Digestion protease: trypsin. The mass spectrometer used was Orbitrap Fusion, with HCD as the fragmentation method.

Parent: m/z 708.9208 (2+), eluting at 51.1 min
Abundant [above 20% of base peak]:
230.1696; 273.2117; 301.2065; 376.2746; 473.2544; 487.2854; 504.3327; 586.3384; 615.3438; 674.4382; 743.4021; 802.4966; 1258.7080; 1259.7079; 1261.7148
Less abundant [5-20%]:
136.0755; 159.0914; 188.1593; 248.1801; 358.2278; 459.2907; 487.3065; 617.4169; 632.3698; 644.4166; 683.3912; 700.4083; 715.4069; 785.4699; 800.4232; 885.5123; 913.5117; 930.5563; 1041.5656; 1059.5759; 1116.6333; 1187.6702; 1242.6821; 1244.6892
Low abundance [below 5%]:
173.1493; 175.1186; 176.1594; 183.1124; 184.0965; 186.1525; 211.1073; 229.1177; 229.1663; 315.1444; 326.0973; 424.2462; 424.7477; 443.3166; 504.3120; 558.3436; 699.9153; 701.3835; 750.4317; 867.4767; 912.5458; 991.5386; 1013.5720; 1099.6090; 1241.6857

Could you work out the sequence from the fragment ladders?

Precursor neutral mass is 1415.827 Da (m/z 708.9208, charge state 2+).

In the y series, reading runs from the C-terminus and begins at water plus a proton (19.018):
y1 376.2746: +357.2568 = K(+229.16)
y2 504.3327: +128.0581 = Q
y3 617.4169: +113.0842 = L/I
y4 674.4382: +57.0213 = G
y5 802.4966: +128.0584 = Q
y6 930.5563: +128.0597 = Q
y7 1116.6333: +186.0770 = W
Remainder from the last y ion to MH+: 300.20 = A with the terminal +229.16

b-ion series, N-terminus onward, starting at 1.007 (a proton):
b1 301.2065: +300.1992 = A with the terminal +229.16
b2 487.2854: +186.0789 = W
b3 615.3438: +128.0584 = Q
b4 743.4021: +128.0583 = Q
b5 800.4232: +57.0211 = G
b6 913.5117: +113.0885 = L/I
b7 1041.5656: +128.0539 = Q
The gap from the last b ion to the whole peptide (MH+, less water) is 357.26, which corresponds to K(+229.16)

Match = [TMT6plex]-AWQQGLQK[TMT6plex], mass (calc.) = 1415.829 Da. Caveat: nothing in these steps tells L from I.

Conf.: firm, 99%
Labelled peaks:
230.17: intact tag
301.21: b1
376.27: y1
674.44: y4
615.34: b3
487.29: b2
504.33: y2
802.50: y5
273.21: a1
743.40: b4
1116.63: y7
800.42: b5
930.56: y6
913.51: b6
700.41: prec-NH3++
1041.57: b7
459.29: a2
885.51: a6
617.42: y3
785.47: y5-NH3
715.41: a4
487.31: y2-NH3
159.09: W immonium
699.92: prec-H2O++
315.14: int. WQ
1099.61: y7-NH3
1013.57: a7